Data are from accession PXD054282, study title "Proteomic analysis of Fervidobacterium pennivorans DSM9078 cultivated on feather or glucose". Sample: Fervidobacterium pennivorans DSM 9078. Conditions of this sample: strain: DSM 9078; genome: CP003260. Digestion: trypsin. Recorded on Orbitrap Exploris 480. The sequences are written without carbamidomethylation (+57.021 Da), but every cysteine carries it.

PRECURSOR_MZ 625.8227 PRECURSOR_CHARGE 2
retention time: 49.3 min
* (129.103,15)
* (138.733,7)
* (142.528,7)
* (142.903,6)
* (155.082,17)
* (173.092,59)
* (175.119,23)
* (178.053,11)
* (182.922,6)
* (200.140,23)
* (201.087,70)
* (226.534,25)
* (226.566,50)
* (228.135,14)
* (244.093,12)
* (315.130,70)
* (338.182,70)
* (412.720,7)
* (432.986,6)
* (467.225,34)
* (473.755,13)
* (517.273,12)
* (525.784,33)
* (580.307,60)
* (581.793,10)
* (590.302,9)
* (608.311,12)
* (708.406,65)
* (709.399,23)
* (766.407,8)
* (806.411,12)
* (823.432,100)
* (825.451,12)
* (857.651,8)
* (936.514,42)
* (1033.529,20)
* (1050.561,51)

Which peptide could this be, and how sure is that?
AENLDKLEYR
Probability correct: 99%

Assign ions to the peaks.
175.119 = y1, 338.182 = y2, 467.225 = y3, 580.307 = y4, 708.406 = y5, 823.432 = y6, 936.514 = y7, 1050.561 = y8, 525.784 = y8++, 590.302 = y9++, 201.087 = b2, 315.130 = b3, 806.411 = y6-NH3, 1033.529 = y8-NH3, 517.273 = y8-NH3++, 581.793 = y9-NH3++, 766.407 = b7-H2O, 173.092 = a2, 200.140 = internal NL-CO, 228.135 = internal NL, 244.093 = internal EN

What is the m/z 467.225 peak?
The annotation at m/z 467.225 is y3, which stands for the last 3 residues (EYR), charge 1+.